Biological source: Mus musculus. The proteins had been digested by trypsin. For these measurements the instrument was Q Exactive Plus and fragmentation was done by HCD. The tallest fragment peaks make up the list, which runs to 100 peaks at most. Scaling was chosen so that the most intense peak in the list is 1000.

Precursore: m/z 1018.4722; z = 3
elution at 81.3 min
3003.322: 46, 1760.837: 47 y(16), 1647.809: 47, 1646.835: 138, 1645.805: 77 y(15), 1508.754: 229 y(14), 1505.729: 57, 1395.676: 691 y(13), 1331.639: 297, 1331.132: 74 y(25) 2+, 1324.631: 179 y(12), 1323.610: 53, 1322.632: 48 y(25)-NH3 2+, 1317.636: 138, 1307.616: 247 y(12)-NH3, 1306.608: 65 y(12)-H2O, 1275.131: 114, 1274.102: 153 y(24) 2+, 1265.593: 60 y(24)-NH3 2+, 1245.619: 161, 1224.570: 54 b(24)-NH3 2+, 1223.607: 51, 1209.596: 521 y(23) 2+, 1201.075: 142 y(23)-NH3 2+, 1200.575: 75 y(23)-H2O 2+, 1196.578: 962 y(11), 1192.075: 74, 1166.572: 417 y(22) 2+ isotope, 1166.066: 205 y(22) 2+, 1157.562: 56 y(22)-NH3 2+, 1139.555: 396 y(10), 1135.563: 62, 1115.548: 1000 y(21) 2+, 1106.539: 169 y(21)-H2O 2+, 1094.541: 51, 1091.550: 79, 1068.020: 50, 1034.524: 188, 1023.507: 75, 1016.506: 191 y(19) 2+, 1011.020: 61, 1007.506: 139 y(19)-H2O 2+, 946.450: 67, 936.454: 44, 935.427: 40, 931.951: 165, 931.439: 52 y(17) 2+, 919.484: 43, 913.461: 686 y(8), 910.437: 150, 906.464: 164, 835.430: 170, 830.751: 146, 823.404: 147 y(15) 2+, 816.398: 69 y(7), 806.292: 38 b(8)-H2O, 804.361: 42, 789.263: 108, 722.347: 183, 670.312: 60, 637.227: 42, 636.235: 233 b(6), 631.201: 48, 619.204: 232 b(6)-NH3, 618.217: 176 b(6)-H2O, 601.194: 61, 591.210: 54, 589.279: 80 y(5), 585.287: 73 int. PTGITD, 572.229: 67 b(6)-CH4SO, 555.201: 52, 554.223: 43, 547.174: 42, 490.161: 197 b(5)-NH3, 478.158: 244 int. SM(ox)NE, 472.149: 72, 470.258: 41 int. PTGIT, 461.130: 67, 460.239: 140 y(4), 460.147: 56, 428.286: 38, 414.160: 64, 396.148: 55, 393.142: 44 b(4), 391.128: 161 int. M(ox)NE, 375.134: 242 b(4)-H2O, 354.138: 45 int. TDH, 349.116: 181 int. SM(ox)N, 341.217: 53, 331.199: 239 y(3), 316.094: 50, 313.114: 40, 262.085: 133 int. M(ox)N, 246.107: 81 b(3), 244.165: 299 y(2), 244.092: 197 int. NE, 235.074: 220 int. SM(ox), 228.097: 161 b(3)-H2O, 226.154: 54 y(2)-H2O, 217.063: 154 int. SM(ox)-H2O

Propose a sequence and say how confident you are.
SASM(ox)NESTPTGITDHIAQGPEPNLEESPK, probability 0.99

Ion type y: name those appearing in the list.
y2, y3, y4, y5, y7, y8, y10, y11, y12, y13, y14, y15, y16, y17, y19, y21, y22, y23, y24 and y25.

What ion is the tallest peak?
For m/z 1115.548, the assignment is y(21) 2+: the last 21 residues (PTGITDHIAQGPEPNLEESPK), charge 2+.

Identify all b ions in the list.
b3, b4 and b6.

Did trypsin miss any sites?
The peptide contains none.